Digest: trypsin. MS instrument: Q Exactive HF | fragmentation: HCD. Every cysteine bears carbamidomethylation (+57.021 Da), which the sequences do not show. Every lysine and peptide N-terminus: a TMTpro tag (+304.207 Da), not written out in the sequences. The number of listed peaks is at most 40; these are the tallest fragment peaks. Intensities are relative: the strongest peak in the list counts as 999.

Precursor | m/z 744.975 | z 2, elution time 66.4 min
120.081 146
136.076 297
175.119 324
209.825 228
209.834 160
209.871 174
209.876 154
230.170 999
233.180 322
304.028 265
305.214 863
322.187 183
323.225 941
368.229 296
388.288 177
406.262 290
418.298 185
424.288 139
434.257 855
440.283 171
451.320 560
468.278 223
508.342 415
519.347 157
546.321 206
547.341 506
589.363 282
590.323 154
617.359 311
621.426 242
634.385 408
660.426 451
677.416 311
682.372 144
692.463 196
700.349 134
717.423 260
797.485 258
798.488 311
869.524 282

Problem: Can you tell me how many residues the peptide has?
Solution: It contains 8 residues.

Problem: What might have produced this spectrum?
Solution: {"EILHAIGK": 0.99}

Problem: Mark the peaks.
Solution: y1 = 451.32, y2 = 508.34, y3 = 621.43, y4 = 692.46, b1 = 434.26, b2 = 547.34, b3 = 660.43, b4 = 797.49, a1 = 406.26, a2 = 519.35, int LHA = 322.19, intact tag = 305.21

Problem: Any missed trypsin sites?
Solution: None.

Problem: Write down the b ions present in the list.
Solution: b1, b2, b3 and b4.

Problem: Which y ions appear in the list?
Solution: y1, y2, y3 and y4.